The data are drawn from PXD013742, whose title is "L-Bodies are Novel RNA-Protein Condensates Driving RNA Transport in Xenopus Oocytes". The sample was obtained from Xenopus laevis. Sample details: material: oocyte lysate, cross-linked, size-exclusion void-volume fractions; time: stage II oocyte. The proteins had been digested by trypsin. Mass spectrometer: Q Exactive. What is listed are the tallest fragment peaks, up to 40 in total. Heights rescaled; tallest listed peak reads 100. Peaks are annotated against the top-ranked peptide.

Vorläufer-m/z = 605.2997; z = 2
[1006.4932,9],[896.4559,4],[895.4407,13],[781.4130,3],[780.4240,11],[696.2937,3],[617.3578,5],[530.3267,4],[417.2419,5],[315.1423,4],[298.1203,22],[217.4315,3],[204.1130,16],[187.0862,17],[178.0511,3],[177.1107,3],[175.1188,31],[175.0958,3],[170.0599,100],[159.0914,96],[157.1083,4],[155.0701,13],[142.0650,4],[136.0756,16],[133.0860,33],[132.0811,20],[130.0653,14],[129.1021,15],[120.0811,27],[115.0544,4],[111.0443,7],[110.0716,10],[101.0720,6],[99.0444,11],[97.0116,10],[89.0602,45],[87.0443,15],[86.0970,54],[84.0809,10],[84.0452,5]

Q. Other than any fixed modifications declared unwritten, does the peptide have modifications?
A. None to report.

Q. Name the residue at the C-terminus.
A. Arginine (R).

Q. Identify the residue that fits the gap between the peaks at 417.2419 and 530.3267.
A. The interval measures 113.0848 and matches leucine or isoleucine (L/I), residue mass 113.0841.

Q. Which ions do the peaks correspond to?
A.
* 175.1188 = y1 +R
* 417.2419 = y3 +LE
* 530.3267 = y4 +L
* 617.3578 = y5 +S
* 780.4240 = y6 +Y
* 895.4407 = y7 +D
* 315.1423 = b2 +WQ
* 157.1083 = y1-H2O
* 1006.4932 = y8-NH3
* 298.1203 = b2-NH3
* 84.0452 = immonium E-H2O
* 86.0970 = immonium L/I
* 136.0756 = immonium Y
* 159.0914 = immonium W

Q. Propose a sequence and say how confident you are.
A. WQDYSLLER (secure, 99%)

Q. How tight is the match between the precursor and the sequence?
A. Referenced to the computed m/z of 605.2986, the error is +1.9 ppm.

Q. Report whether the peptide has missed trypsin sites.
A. Zero.

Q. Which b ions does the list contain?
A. b2.